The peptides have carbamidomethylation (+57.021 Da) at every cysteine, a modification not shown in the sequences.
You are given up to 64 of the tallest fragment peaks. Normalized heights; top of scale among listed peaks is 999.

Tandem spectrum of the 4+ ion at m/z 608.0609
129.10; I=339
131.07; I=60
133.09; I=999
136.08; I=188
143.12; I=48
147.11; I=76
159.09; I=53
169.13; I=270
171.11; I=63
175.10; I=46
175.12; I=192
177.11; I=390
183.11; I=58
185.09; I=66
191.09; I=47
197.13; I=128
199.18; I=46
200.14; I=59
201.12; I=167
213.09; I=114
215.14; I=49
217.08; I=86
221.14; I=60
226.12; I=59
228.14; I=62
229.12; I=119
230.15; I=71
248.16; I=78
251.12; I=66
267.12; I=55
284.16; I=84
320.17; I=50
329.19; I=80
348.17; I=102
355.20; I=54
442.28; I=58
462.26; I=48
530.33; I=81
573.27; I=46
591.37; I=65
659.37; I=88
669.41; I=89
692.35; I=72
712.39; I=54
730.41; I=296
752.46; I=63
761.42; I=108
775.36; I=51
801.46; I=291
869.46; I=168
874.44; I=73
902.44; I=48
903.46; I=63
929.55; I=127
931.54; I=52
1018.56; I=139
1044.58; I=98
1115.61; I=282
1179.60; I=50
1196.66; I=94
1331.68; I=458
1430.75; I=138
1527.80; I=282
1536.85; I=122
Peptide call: VETKPDMTPVSEADKAAEELIR - 0.99
Modifications: none
Molecular formula: C103H173N27O38S
Bond coverage: 12 of 21
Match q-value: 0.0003
Stretches of unproven order: V1-E2, T3-T8, S11-E12, E19-I21
Ions assigned:
- y1, 175.12
- y4, 530.33
- y5, 659.37
- y6, 730.41
- y7, 801.46
- y8, 929.55
- y9, 1044.58
- y10, 1115.61
- y12, 1331.68
- y13, 1430.75
- y14, 1527.80
- b2, 229.12
- b8, 902.44
- a2, 201.12

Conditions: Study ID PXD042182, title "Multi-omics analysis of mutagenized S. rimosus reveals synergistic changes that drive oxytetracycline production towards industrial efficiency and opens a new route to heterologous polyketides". Sample species: Streptomyces rimosus subsp. rimosus. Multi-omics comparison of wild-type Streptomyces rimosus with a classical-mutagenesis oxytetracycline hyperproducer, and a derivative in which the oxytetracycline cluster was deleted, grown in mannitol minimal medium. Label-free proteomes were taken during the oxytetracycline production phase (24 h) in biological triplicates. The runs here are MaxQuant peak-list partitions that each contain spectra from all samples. Sample conditions: material: cells. The peptides result from digestion with trypsin. Acquisition was done on Q Exactive HF. Fragment m/z values are singly charged equivalents where a charge could be assigned, and as recorded otherwise.